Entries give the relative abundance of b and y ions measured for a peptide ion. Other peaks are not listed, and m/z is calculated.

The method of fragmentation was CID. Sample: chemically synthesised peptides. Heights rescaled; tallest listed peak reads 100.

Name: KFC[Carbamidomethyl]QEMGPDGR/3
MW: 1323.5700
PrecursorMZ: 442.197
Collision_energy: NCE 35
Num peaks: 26
174.087 1 y3++
175.119 1 y1
222.614 35 y4++
232.140 36 y2
251.124 32 y5++
276.171 3 b2
282.634 1 b4++
316.645 18 y6++
347.155 35 b5++
347.167 35 y3
381.166 2 y7++
412.675 34 b6++
436.201 18 b3
444.220 1 y4
445.195 1 y8++
489.712 1 b8++
501.242 100 y5
525.211 3 y9++
547.226 3 b9++
564.260 4 b4
598.745 2 y10++
632.282 14 y6
693.302 43 b5
761.325 1 y7
824.343 13 b6
881.364 12 b7

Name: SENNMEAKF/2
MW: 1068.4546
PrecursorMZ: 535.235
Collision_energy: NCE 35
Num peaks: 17
166.086 14 y1
217.082 5 b2
294.181 3 y2
313.154 1 y5++
331.125 1 b3
370.176 5 y6++
445.168 1 b4
452.695 100 b8++
494.261 6 y4
576.208 1 b5
625.301 1 y5
705.251 1 b6
739.344 1 y6
776.288 4 b7
853.387 1 y7
904.383 46 b8
982.430 1 y8

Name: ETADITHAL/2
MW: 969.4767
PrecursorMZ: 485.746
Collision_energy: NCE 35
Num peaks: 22
132.102 1 y1
203.139 4 y2
221.126 1 y4++
231.098 2 b2
277.668 1 y5++
302.135 1 b3
335.182 1 y6++
340.198 18 y3
370.701 9 y7++
384.680 1 b7++
417.162 1 b4
420.198 20 b8++
421.224 6 y8++
441.246 100 y4
530.246 3 b5
554.330 40 y5
631.293 1 b6
669.357 12 y6
740.394 9 y7
768.352 1 b7
839.389 5 b8
841.441 1 y8

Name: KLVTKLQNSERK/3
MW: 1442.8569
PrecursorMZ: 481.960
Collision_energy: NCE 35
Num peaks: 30
147.113 2 y1
171.131 1 b3++
242.186 3 b2
260.148 1 y4++
285.702 4 b5++
303.214 4 y2
317.169 1 y5++
341.255 3 b3
342.244 1 b6++
381.199 1 y6++
406.274 2 b7++
437.741 9 y7++
442.302 4 b4
501.788 3 y8++
506.811 1 b9++
519.289 6 y4
552.312 19 y9++
570.397 24 b5
571.332 8 b10++
601.846 59 y10++
633.331 5 y5
649.383 8 b11++
658.388 100 y11++
683.481 2 b6
761.390 2 y6
811.540 1 b7
874.474 2 y7
925.583 1 b8
1002.569 1 y8
1103.617 1 y9

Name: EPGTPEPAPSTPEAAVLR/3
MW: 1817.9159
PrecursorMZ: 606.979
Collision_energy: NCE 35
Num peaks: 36
175.119 1 y1
194.139 1 y3++
227.103 4 b2
229.658 1 y4++
265.176 1 y5++
284.124 10 b3
288.203 7 y2
378.224 100 y7++
385.172 1 b4
387.271 8 y3
428.748 11 y8++
458.309 13 y4
472.264 4 y9++
482.225 2 b5
520.790 41 y10++
529.346 21 y5
556.309 1 y11++
611.267 1 b6
658.388 8 y6
669.357 3 y13++
708.320 10 b7
717.883 2 y14++
755.441 69 y7
768.407 51 y15++
779.357 3 b8
845.444 1 y17++
856.489 4 y8
876.410 1 b9
943.521 4 y9
963.442 1 b10
1040.573 5 y10
1064.490 4 b11
1111.611 1 y11
1161.542 1 b12
1208.663 1 y12
1337.706 1 y13

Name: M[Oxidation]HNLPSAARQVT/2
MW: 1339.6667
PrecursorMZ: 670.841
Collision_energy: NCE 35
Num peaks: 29
219.134 1 y2
285.102 14 b2
323.188 1 y6++
347.193 1 y3
366.704 1 y7++
384.179 1 b7++
399.145 15 b3
415.230 1 y8++
471.772 1 y9++
497.748 2 b9++
503.294 5 y4
512.229 40 b4
561.777 22 b10++
574.331 5 y5
597.323 29 y11++
609.281 2 b5
611.311 61 b11++
645.368 3 y6
696.313 1 b6
732.400 3 y7
767.350 4 b7
829.453 100 y8
838.388 3 b8
942.537 23 y9
994.489 3 b9
1056.580 28 y10
1122.547 1 b10
1193.639 1 y11
1221.616 1 b11

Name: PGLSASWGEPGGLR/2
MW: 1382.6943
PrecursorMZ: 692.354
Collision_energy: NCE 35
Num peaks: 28
268.166 5 b3
288.203 1 y2
343.185 1 y7++
345.224 2 y3
355.198 7 b4
402.246 1 y4
426.235 9 b5
436.225 1 y8++
499.299 100 y5
513.267 8 b6
558.775 1 y11++
615.317 1 y12++
628.341 17 y6
643.828 3 y13++
685.363 66 y7
699.346 2 b7
756.367 2 b8
871.442 49 y8
885.410 38 b9
958.474 72 y9
982.463 1 b10
1029.511 22 y10
1039.484 1 b11
1096.506 1 b12
1116.543 26 y11
1209.590 4 b13
1229.627 5 y12
1286.649 6 y13

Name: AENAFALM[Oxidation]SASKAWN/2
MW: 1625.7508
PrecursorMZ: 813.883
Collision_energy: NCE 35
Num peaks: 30
315.130 1 b3
319.140 3 y2
386.167 1 b4
390.177 1 y3
512.250 1 y9++
518.272 2 y4
533.235 7 b5
604.273 4 b6
605.304 4 y5
619.298 42 b12++
621.303 2 y11++
654.816 92 b13++
656.821 2 y12++
676.341 3 y6
717.357 4 b7
747.856 100 b14++
763.373 3 y7
778.364 3 y14++
864.392 3 b8
910.409 2 y8
951.424 1 b9
1022.461 4 b10
1023.493 4 y9
1094.530 2 y10
1109.493 4 b11
1237.588 7 b12
1241.598 1 y11
1308.625 53 b13
1312.635 1 y12
1494.705 1 b14

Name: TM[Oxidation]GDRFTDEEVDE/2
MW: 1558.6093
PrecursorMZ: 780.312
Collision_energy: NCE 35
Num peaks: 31
249.090 2 b2
263.087 17 y2
306.112 1 b3
362.156 8 y3
413.182 1 b7++
421.139 3 b4
470.695 4 b8++
491.198 6 y4
535.216 5 b9++
570.246 1 y9++
577.240 7 b5
599.738 83 b10++
620.241 5 y5
649.272 82 b11++
656.270 1 y11++
706.785 100 b12++
724.308 9 b6
729.788 1 y12++
735.268 4 y6
825.356 15 b7
836.316 5 y7
940.383 22 b8
983.384 3 y8
1069.426 30 b9
1139.485 3 y9
1198.468 44 b10
1254.512 1 y10
1297.536 54 b11
1311.534 9 y11
1412.563 2 b12
1458.569 1 y12

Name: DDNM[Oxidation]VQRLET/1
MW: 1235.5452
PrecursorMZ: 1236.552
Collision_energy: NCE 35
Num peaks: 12
492.139 1 b4
518.293 1 y4
591.208 1 b5
646.352 1 y5
719.266 1 b6
745.420 2 y6
875.368 3 b7
892.456 1 y7
988.452 7 b8
1006.499 100 y8
1117.494 26 b9
1121.526 48 y9

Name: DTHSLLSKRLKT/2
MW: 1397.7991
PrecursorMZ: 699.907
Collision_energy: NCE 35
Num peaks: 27
217.082 1 b2
248.160 1 y2
334.174 1 b6++
354.141 3 b3
361.245 1 y3
423.282 4 y7++
441.173 4 b4
517.346 6 y4
519.788 2 b9++
523.340 4 y9++
554.257 5 b5
576.330 5 b10++
591.870 16 y10++
640.378 100 b11++
642.393 32 y11++
645.441 5 y5
667.341 9 b6
732.473 16 y6
754.373 2 b7
845.557 16 y7
882.468 3 b8
958.641 10 y8
1038.569 4 b9
1045.673 13 y9
1151.653 2 b10
1182.732 1 y10
1279.748 1 b11